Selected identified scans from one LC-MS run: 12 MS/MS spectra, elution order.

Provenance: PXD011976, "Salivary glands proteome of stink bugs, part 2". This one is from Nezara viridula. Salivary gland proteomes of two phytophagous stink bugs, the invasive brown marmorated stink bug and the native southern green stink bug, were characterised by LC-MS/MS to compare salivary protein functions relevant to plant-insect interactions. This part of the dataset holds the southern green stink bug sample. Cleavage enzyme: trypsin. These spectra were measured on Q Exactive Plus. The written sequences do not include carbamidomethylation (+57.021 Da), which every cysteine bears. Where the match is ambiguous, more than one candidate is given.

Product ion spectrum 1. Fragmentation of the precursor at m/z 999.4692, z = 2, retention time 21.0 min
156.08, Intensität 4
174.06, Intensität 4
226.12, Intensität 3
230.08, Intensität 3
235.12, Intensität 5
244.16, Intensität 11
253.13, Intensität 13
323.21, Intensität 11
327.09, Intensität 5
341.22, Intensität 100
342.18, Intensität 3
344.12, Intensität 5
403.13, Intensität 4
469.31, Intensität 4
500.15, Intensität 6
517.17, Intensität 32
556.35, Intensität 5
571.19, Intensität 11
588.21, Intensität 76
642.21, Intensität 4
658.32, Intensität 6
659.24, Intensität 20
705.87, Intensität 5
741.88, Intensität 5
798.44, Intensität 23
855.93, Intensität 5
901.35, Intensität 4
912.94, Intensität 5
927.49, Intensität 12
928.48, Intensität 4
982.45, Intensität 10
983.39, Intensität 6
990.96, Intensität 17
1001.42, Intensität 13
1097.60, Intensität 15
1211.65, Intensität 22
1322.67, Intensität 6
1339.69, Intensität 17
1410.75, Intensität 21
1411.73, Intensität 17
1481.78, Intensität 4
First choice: (+42.01)-MDNNAAQNVAEGNASKPPK
ID confidence: high
Fragment annotation: 174.06 = b1+ | 230.08 = internal DN | 244.16 = y2+ | 323.21 = y3-H2O+ | 341.22 = y3+ | 342.18 = internal QNV | 344.12 = internal DNN | 403.13 = b3+ | 469.31 = y4+ | 500.15 = b4-NH3+ | 517.17 = b4+ | 556.35 = y5+ | 571.19 = b5-NH3+ | 588.21 = b5+ | 642.21 = b6-NH3+ | 659.24 = b6+ | 705.87 = y14++ | 798.44 = y8+ | 901.35 = b8+ | 912.94 = y18++ | 927.49 = y9+ | 983.39 = b9-NH3+ | 990.96 = prec-NH3++ | 1097.60 = y11+ | 1211.65 = y12+ | 1322.67 = y13-NH3+ | 1339.69 = y13+ | 1410.75 = y14+ | 1481.78 = y15+

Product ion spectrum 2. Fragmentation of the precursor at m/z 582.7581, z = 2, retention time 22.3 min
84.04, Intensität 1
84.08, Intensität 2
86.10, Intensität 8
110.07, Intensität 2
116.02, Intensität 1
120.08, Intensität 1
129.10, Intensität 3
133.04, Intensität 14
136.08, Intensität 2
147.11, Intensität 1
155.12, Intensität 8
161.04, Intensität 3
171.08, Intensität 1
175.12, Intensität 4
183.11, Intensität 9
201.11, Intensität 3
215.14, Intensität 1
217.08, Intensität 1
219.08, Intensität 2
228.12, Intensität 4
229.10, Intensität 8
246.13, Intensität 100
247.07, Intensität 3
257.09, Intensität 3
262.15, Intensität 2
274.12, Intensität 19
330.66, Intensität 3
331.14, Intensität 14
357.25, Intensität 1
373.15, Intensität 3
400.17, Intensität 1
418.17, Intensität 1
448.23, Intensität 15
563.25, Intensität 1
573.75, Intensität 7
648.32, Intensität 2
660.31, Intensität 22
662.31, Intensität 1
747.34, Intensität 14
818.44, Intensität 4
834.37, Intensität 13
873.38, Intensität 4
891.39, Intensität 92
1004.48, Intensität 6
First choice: CLGSSPDWSR
ID confidence: high
Fragment annotation: 86.10 = immonium L/I | 133.04 = a1+ | 175.12 = y1+ | 246.13 = a2+ | 262.15 = y2+ | 274.12 = b2+ | 330.66 = y5++ | 331.14 = b3+ | 400.17 = b4-H2O+ | 418.17 = b4+ | 448.23 = y3+ | 563.25 = y4+ | 573.75 = prec-H2O++ | 660.31 = y5+ | 747.34 = y6+ | 834.37 = y7+ | 873.38 = y8-H2O+ | 891.39 = y8+ | 1004.48 = y9+

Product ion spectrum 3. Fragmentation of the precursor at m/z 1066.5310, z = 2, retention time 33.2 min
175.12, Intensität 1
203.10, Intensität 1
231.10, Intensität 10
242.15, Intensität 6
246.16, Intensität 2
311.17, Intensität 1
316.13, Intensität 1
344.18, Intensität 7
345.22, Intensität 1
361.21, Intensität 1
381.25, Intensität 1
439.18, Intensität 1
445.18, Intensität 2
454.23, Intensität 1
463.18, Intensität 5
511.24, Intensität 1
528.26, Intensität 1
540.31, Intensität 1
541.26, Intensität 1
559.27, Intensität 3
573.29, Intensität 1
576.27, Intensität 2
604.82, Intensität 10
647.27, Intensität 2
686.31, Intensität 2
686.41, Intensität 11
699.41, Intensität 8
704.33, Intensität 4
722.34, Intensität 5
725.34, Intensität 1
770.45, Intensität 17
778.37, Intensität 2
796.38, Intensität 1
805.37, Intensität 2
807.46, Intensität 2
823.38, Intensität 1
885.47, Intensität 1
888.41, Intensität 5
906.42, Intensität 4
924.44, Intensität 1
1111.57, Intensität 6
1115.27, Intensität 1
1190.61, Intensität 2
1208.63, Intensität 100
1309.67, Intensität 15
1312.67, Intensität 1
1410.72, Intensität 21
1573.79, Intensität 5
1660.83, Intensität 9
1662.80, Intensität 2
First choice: TELQSYTTPPEDAPSGLVAR
ID confidence: high
Fragment annotation: 175.12 = y1+ | 203.10 = a2+ | 231.10 = b2+ | 242.15 = internal LQ | 246.16 = y2+ | 344.18 = b3+ | 345.22 = y3+ | 439.18 = internal PPED | 454.23 = b4-H2O+ | 541.26 = b5-H2O+ | 559.27 = b5+ | 604.82 = y12++ | 699.41 = y7+ | 704.33 = b6-H2O+ | 722.34 = b6+ | 770.45 = y8+ | 805.37 = b7-H2O+ | 823.38 = b7+ | 885.47 = y9+ | 906.42 = b8-H2O+ | 924.44 = b8+ | 1111.57 = y11+ | 1190.61 = y12-H2O+ | 1208.63 = y12+ | 1309.67 = y13+ | 1410.72 = y14+ | 1573.79 = y15+ | 1660.83 = y16+

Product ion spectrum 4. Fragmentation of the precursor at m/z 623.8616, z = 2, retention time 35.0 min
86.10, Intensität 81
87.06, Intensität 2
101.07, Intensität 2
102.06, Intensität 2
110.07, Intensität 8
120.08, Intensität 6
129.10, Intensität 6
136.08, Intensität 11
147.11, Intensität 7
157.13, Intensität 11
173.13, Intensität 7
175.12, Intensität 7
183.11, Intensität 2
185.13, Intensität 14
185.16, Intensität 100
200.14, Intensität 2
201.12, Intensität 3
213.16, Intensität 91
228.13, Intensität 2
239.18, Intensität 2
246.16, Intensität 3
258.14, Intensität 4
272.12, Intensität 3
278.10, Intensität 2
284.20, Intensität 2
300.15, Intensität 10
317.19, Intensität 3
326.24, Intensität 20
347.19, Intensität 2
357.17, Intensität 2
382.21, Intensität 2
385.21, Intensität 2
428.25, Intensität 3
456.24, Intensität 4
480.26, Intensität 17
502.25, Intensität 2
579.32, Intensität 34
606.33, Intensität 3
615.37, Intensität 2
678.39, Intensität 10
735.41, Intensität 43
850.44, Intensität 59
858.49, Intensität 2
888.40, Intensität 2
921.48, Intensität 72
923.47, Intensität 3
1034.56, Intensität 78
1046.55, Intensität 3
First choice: LVLADGVVYAAR
ID confidence: high
Fragment annotation: 86.10 = immonium L/I | 136.08 = immonium Y | 157.13 = internal LA-CO | 175.12 = y1+ | 185.13 = internal LA | 185.16 = a2+ | 213.16 = b2+ | 246.16 = y2+ | 272.12 = internal DGV | 284.20 = internal VLA | 300.15 = internal LAD | 317.19 = y3+ | 326.24 = b3+ | 357.17 = internal LADG | 480.26 = y4+ | 579.32 = y5+ | 678.39 = y6+ | 735.41 = y7+ | 850.44 = y8+ | 921.48 = y9+ | 1034.56 = y10+

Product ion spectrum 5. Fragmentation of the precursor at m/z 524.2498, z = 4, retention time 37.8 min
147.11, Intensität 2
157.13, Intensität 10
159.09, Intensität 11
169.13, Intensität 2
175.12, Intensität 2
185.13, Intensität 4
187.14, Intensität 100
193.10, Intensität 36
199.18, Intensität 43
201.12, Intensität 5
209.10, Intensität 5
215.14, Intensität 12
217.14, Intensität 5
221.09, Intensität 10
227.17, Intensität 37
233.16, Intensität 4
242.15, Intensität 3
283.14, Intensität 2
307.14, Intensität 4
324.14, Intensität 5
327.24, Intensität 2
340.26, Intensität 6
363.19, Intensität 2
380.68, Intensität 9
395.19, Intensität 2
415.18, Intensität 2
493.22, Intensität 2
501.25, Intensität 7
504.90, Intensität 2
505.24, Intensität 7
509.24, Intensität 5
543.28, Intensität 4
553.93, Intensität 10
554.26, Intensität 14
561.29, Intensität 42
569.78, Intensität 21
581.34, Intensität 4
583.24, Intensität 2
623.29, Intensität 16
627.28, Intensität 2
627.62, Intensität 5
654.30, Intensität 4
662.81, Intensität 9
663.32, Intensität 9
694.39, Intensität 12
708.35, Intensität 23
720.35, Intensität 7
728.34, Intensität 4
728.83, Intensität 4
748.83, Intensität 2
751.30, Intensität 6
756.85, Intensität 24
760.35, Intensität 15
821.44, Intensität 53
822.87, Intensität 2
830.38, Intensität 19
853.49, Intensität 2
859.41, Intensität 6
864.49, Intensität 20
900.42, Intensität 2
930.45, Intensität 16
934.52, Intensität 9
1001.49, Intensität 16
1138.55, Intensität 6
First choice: TIGYFGMWHAAVHNNYGR
ID confidence: high
Fragment annotation: 159.09 = immonium W | 175.12 = y1+ | 187.14 = a2+ | 193.10 = internal GY-CO | 209.10 = internal HA | 215.14 = b2+ | 221.09 = internal GY | 242.15 = internal AAV | 324.14 = internal WH | 380.68 = y6++ | 501.25 = y9++ | 504.90 = y13+++ | 509.24 = y4+ | 553.93 = y14+++ | 554.26 = y14+++ isotope | 569.78 = y10++ | 623.29 = y5+ | 627.28 = y16+++ | 654.30 = y11-NH3++ | 662.81 = y11++ | 663.32 = y11++ isotope | 728.34 = y12++ | 756.85 = y13++ | 760.35 = y6+ | 830.38 = y14++ | 859.41 = y7+ | 930.45 = y8+ | 1001.49 = y9+ | 1138.55 = y10+

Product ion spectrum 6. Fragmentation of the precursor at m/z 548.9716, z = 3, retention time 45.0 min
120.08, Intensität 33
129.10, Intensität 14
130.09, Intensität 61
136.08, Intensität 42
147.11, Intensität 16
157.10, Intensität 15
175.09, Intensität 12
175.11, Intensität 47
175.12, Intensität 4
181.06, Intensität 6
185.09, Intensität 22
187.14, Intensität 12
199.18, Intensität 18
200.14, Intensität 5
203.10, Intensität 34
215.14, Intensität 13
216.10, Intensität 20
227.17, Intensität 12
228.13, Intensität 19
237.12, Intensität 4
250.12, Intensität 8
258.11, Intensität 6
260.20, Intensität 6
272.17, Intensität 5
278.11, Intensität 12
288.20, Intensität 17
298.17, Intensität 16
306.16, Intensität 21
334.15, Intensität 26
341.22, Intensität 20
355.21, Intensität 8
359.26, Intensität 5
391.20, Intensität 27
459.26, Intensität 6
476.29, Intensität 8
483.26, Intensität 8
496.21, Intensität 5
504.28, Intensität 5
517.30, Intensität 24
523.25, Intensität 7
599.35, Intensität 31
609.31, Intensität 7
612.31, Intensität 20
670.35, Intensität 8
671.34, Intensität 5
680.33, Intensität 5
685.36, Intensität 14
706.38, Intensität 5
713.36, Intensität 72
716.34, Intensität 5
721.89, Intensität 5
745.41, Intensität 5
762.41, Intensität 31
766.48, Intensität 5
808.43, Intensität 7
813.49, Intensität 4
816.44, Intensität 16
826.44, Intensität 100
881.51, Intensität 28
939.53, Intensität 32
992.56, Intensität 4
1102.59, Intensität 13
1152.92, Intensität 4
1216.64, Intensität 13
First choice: TTLLNYILTEQHAK
ID confidence: high
Fragment annotation: 129.10 = y1-H2O+ | 130.09 = y1-NH3+ | 136.08 = immonium Y | 147.11 = y1+ | 175.11 = a2+ | 185.09 = b2-H2O+ | 187.14 = internal TL-CO | 199.18 = internal LL-CO | 200.14 = y2-H2O+ | 203.10 = b2+ | 215.14 = internal TL | 227.17 = internal LL | 228.13 = internal LN | 250.12 = internal NY-CO | 258.11 = internal EQ | 278.11 = internal NY | 298.17 = b3-H2O+ | 341.22 = internal LLN | 355.21 = y3+ | 391.20 = internal LNY | 483.26 = y4+ | 496.21 = internal TEQH | 504.28 = internal LLNY | 612.31 = y5+ | 706.38 = b6+ | 713.36 = y6+ | 721.89 = y12++ | 808.43 = y7-H2O+ | 826.44 = y7+ | 939.53 = y8+ | 1102.59 = y9+ | 1216.64 = y10+

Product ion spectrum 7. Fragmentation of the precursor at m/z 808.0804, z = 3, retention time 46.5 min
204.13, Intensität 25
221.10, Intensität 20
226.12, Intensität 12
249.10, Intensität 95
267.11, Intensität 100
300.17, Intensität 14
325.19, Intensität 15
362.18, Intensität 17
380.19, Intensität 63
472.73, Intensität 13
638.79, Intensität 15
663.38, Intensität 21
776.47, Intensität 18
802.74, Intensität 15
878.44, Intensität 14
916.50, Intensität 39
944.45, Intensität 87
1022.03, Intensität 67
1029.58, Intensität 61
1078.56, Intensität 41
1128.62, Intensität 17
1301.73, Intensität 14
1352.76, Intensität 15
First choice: EHITSVNSMASHVLLLEDELGK
ID confidence: fairly high
Fragment annotation: 204.13 = y2+ | 249.10 = b2-H2O+ | 267.11 = b2+ | 362.18 = b3-H2O+ | 380.19 = b3+ | 638.79 = b12-H2O++ | 878.44 = y16++ | 916.50 = y8+ | 1022.03 = y19++ | 1029.58 = y9+ | 1078.56 = y20++ | 1352.76 = y12+

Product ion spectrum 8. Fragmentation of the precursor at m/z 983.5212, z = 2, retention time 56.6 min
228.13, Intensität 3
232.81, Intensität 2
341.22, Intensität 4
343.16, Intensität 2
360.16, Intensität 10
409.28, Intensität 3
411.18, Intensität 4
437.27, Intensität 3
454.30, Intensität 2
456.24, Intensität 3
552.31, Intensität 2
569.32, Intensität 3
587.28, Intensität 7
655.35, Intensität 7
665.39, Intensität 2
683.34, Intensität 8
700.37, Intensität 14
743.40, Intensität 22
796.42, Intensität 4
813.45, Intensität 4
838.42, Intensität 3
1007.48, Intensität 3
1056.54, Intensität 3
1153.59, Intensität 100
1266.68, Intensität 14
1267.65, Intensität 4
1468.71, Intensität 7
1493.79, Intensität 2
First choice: LMDLNLLPPTDPIWAEK
ID confidence: fairly high
Fragment annotation: 228.13 = internal LN | 341.22 = internal LNL | 343.16 = internal DLN | 360.16 = b3+ | 411.18 = internal PPTD | 454.30 = internal LNLL | 456.24 = internal DLNL | 587.28 = b5+ | 683.34 = b6-NH3+ | 700.37 = b6+ | 743.40 = y6+ | 796.42 = b7-NH3+ | 813.45 = b7+ | 1056.54 = y9+ | 1153.59 = y10+ | 1266.68 = y11+ | 1493.79 = y13+

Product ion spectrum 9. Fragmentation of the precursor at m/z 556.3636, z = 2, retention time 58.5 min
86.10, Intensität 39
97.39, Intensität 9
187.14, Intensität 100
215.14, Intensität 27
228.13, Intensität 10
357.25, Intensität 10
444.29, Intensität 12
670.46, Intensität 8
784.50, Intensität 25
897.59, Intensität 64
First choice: TILNLLGLVR
ID confidence: fairly high
Fragment annotation: 86.10 = immonium L/I | 187.14 = a2+ | 215.14 = b2+ | 228.13 = internal LN | 444.29 = y4+ | 670.46 = y6+ | 784.50 = y7+ | 897.59 = y8+

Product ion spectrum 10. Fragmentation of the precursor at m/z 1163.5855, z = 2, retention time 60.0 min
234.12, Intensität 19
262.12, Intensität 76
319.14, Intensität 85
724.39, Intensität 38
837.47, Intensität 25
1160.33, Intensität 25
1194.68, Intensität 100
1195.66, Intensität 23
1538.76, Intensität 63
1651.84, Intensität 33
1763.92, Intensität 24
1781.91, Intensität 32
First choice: NFGVQELNDDPFILTTEFVK
ID confidence: fairly high
Fragment annotation: 234.12 = a2+ | 262.12 = b2+ | 319.14 = b3+ | 724.39 = y6+ | 837.47 = y7+ | 1194.68 = y10+ | 1538.76 = y13+ | 1651.84 = y14+

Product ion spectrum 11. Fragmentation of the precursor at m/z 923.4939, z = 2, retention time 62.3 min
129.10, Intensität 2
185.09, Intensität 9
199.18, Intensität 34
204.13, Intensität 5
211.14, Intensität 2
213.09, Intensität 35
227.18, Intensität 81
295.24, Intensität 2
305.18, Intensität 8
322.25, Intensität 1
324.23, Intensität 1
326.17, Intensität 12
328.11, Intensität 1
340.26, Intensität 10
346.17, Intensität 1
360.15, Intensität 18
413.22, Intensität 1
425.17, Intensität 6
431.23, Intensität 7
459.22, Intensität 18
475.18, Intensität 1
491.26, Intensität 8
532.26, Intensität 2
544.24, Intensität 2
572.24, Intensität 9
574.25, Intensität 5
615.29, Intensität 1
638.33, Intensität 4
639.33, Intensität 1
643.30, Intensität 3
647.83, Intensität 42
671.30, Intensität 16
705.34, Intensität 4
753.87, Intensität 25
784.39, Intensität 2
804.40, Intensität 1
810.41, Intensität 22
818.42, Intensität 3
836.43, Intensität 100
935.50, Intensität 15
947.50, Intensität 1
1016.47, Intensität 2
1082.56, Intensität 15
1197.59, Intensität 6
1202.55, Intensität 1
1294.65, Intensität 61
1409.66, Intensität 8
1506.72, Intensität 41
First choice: LLLPDPDFVPTFWTGK
ID confidence: high
Fragment annotation: 129.10 = y1-H2O+ | 185.09 = internal PD-CO | 199.18 = a2+ | 204.13 = y2+ | 211.14 = internal LP | 213.09 = internal PD | 227.18 = b2+ | 305.18 = y3+ | 322.25 = b3-H2O+ | 324.23 = internal LLP | 326.17 = internal LPD | 328.11 = internal DPD | 340.26 = b3+ | 346.17 = internal PTF | 360.15 = internal PDF | 425.17 = internal PDPD | 459.22 = internal PDFV | 475.18 = internal DPDF | 491.26 = y4+ | 532.26 = internal PTFW | 572.24 = internal PDPDF | 638.33 = y5+ | 647.83 = y11++ | 671.30 = internal PDPDFV | 705.34 = y12++ | 753.87 = y13++ | 810.41 = y14++ | 818.42 = y7-H2O+ | 836.43 = y7+ | 935.50 = y8+ | 1082.56 = y9+ | 1197.59 = y10+ | 1294.65 = y11+ | 1409.66 = y12+ | 1506.72 = y13+

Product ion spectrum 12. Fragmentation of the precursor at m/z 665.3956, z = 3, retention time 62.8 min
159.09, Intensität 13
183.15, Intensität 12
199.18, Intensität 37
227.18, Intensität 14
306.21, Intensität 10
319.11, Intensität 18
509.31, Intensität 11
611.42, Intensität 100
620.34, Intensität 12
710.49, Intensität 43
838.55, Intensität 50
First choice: IIEYEPLANLQVPLLLR
ID confidence: fairly high
Fragment annotation: 199.18 = a2+ | 227.18 = b2+ | 306.21 = y5++ | 509.31 = internal PLANL | 611.42 = y5+ | 710.49 = y6+ | 838.55 = y7+